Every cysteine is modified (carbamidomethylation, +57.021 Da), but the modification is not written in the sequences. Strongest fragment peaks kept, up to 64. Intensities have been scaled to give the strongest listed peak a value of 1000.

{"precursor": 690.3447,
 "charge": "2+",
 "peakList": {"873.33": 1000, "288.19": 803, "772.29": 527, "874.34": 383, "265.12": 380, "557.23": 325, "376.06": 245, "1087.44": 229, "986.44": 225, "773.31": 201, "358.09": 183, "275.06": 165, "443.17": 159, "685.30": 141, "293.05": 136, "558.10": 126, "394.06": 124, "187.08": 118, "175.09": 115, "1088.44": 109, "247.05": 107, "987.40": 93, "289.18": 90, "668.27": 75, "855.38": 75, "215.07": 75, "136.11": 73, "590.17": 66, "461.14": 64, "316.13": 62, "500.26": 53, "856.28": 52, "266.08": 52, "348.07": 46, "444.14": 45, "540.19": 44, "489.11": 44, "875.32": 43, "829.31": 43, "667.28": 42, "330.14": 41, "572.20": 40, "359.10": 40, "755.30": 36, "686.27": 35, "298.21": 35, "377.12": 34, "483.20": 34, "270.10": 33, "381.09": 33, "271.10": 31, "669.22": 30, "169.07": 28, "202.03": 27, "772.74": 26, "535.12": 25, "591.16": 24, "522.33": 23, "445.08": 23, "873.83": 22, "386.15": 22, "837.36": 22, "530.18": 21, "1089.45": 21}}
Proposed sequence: EYTITSQGPDIR
Est. probability: 99%
Competing matches: none close
Mods: none; Formula: C59H94N16O22; Error: +1.4 ppm; Intensity explained: 71%; Cleavages seen: 9 of 11; From protein: Circadian clock oscillator protein KaiC (kaiC, Q10Y24); Order not shown by the fragments: E1-Y2, P9-D10
Marked peaks: 136.11 (imm. Y) | 175.09 (y1) | 265.12 (a2) | 270.10 (y2-H2O) | 275.06 (b2-H2O) | 288.19 (y2) | 293.05 (b2) | 376.06 (b3-H2O) | 377.12 (b3-H2O isotope) | 386.15 (y3-NH3) | 394.06 (b3) | 483.20 (y4-NH3) | 489.11 (b4-H2O) | 500.26 (y4) | 540.19 (y5-NH3) | 557.23 (y5) | 558.10 (y5 isotope) | 590.17 (b5-H2O) | 668.27 (y6-NH3) | 669.22 (y6-NH3 isotope) | 685.30 (y6) | 686.27 (y6 isotope) | 755.30 (y7-NH3) | 772.29 (y7) | 855.38 (y8-H2O) | 873.33 (y8) | 986.44 (y9) | 987.40 (y9 isotope) | 1087.44 (y10) | 1088.44 (y10 isotope)

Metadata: The origin of the sample is Trichodesmium erythraeum IMS101. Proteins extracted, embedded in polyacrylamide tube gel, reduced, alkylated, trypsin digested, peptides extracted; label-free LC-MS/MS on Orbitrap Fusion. Recorded for this sample: strain: IMS101. Enzyme: trypsin. Spectrometer: Orbitrap Fusion. Expect fragment mass errors of up to 0.5 m/z.